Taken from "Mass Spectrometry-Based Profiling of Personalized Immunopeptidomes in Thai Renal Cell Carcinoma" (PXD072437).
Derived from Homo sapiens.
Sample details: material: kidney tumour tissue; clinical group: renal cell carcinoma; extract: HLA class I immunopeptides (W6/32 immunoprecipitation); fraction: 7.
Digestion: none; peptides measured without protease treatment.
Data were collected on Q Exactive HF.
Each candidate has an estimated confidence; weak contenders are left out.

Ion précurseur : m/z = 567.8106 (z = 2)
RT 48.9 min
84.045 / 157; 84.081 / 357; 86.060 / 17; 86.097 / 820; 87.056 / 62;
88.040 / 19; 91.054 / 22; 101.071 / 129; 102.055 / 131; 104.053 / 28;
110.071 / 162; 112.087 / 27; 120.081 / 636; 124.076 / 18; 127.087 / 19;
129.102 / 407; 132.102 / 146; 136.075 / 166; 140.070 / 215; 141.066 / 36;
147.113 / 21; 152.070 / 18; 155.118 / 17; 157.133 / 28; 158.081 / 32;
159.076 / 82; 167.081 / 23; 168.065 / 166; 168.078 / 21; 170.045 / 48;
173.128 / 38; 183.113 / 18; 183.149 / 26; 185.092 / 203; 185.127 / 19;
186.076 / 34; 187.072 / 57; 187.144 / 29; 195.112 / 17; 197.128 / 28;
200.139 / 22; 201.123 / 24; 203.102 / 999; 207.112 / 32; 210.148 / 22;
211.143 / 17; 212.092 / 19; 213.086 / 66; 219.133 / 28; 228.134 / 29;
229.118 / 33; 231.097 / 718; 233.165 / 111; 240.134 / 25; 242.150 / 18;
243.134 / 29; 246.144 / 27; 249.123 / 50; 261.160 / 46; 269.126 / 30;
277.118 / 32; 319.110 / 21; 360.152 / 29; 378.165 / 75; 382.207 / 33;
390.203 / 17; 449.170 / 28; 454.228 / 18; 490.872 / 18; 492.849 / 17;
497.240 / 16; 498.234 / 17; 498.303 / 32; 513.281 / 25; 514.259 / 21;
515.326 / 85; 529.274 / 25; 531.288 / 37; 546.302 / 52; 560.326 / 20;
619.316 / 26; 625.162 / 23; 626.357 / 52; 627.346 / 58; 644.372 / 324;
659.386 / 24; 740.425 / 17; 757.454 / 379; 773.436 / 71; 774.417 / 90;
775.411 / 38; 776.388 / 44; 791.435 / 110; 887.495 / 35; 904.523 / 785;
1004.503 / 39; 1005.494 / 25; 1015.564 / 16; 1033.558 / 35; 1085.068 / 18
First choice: TEFLERLNL [99%]
Elemental formula: C51H83N13O16; Calculated mass: 1133.6081 Da; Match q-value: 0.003; From protein: Paraneoplastic antigen Ma2 (PNMA2, Q9UL42); Residues: 100-108; Organism: Homo sapiens; Residues whose order the peaks leave open: none
Ions assigned: y1 (132.102), y2 (246.144), y4 (515.326), y5 (644.372), y6 (757.454), y7 (904.523), y8 (1033.558), b2 (231.097), b3 (378.165), b6 (776.388), y2-H2O (228.134), y2-NH3 (229.118), y4-NH3 (498.303), y5-H2O (626.357), y5-NH3 (627.346), y6-NH3 (740.425), y7-NH3 (887.495), y8-H2O (1015.564), b2-H2O (213.086), b3-H2O (360.152), a2 (203.102), int(FL-CO) (233.165), int(LE) (243.134), int(EF-CO) (249.123), int(FL) (261.160), int(EF) (277.118), int(EFL) (390.203), int(FLER) (546.302), imm E-H2O (84.045), imm L/I (86.097), imm N (87.056), imm E (102.055), imm R-NH3 (112.087), imm F (120.081)